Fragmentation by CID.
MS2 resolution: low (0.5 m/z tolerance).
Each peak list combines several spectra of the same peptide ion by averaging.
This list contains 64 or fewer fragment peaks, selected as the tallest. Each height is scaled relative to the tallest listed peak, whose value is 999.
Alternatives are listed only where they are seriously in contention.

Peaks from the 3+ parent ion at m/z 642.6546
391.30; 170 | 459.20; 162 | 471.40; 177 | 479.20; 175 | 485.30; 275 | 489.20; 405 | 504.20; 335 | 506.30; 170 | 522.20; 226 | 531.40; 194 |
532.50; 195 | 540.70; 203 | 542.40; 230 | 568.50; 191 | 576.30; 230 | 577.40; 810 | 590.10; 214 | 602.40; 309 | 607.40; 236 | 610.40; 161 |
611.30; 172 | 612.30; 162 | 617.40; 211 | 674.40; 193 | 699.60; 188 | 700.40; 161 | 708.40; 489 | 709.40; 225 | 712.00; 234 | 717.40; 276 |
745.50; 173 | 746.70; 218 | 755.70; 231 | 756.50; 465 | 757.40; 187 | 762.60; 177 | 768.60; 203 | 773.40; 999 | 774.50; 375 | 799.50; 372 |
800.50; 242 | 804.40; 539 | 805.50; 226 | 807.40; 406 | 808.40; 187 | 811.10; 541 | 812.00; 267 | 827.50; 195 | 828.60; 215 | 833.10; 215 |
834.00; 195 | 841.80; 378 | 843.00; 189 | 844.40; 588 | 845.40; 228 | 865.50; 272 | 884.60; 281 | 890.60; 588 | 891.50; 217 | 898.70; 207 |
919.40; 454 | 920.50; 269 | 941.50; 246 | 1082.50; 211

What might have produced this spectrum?
* NEFIIGVAYDSDIDQVK: secure, 99%

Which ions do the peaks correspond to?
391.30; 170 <n/a> | 459.20; 162 <n/a> | 471.40; 177 <n/a> | 479.20; 175 <n/a> | 485.30; 275 <n/a> | 489.20; 405 <y4> | 504.20; 335 <b4 or b9++> | 506.30; 170 <n/a> | 522.20; 226 <n/a> | 531.40; 194 <n/a> |
532.50; 195 <n/a> | 540.70; 203 <n/a> | 542.40; 230 <n/a> | 568.50; 191 <n/a> | 576.30; 230 <n/a> | 577.40; 810 <y10++> | 590.10; 214 <n/a> | 602.40; 309 <y5> | 607.40; 236 <n/a> | 610.40; 161 <n/a> |
611.30; 172 <n/a> | 612.30; 162 <n/a> | 617.40; 211 <b5> | 674.40; 193 <b6> | 699.60; 188 <n/a> | 700.40; 161 <n/a> | 708.40; 489 <n/a> | 709.40; 225 <n/a> | 712.00; 234 <y13++> | 717.40; 276 <y6> |
745.50; 173 <n/a> | 746.70; 218 <n/a> | 755.70; 231 <n/a> | 756.50; 465 <n/a> | 757.40; 187 <n/a> | 762.60; 177 <n/a> | 768.60; 203 <y14++> | 773.40; 999 <b7> | 774.50; 375 <b7 iso1> | 799.50; 372 <n/a> |
800.50; 242 <n/a> | 804.40; 539 <y7> | 805.50; 226 <y7 iso1> | 807.40; 406 <n/a> | 808.40; 187 <n/a> | 811.10; 541 <n/a> | 812.00; 267 <n/a> | 827.50; 195 <n/a> | 828.60; 215 <n/a> | 833.10; 215 <n/a> |
834.00; 195 <n/a> | 841.80; 378 <y15++> | 843.00; 189 <n/a> | 844.40; 588 <b8> | 845.40; 228 <b8 iso1> | 865.50; 272 <n/a> | 884.60; 281 <n/a> | 890.60; 588 <b16++> | 891.50; 217 <n/a> | 898.70; 207 <n/a> |
919.40; 454 <y8> | 920.50; 269 <y8 iso1> | 941.50; 246 <n/a> | 1082.50; 211 <y9>

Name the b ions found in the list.
b5, b6, b7, b8 and b16.

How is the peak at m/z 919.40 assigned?
m/z 919.40 is identified as y8, representing the last 8 residues (DSDIDQVK), charge 1+.

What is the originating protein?
Small-conductance mechanosensitive channel (mscS, P0C0S1), residues 186 to 202.